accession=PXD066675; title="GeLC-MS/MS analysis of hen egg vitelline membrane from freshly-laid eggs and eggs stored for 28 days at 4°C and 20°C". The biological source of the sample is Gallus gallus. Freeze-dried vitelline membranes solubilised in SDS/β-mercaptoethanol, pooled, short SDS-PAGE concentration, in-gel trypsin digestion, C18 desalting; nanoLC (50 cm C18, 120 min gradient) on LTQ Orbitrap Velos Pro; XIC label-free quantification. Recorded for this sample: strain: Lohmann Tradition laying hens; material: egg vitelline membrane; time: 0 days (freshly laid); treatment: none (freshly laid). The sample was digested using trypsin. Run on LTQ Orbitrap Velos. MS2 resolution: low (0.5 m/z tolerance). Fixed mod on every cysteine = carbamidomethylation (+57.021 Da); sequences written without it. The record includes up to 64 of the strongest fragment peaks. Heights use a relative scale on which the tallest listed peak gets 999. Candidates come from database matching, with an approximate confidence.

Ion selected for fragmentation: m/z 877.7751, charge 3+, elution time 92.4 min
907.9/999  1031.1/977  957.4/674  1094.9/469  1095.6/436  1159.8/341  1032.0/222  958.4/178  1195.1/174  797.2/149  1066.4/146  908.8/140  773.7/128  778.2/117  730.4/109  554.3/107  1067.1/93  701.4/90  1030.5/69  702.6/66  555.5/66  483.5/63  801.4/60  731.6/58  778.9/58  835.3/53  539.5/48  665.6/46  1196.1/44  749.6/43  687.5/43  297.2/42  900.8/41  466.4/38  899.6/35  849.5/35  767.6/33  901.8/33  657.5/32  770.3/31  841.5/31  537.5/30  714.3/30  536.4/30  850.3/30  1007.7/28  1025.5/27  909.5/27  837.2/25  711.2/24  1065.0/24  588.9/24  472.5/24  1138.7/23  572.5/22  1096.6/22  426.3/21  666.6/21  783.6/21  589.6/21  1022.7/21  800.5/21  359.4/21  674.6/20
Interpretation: ENAEGAFVVCGALHVAYNTRLPSR (confidence 99%)
Chemical formula: C114H179N35O35S; Calculated mass: 2630.3024 Da; Precursor mass error: +0.4 ppm; Matched intensity: 45%; Protein: Olfactomedin-like protein 3 (OLFML3, Q25C36); Species: Gallus gallus; Order not shown by the fragments: E1-N2, A3-E4, A6-F7, V9-G11, A12-R20, P22-R24
Peak assignments: 297.2 -> b3-H2O, 359.4 -> y3, 472.5 -> y4, 554.3 -> b6-H2O, 701.4 -> b7-H2O, 730.4 -> y20^3, 749.6 -> y13^2, 778.2 -> y14^2 or b15^2, 797.2 -> y22^3, 801.4 -> b8-NH3, 907.9 -> y16^2, 957.4 -> y17^2, 1066.4 -> y19^2, 1094.9 -> y20^2, 1195.1 -> y22^2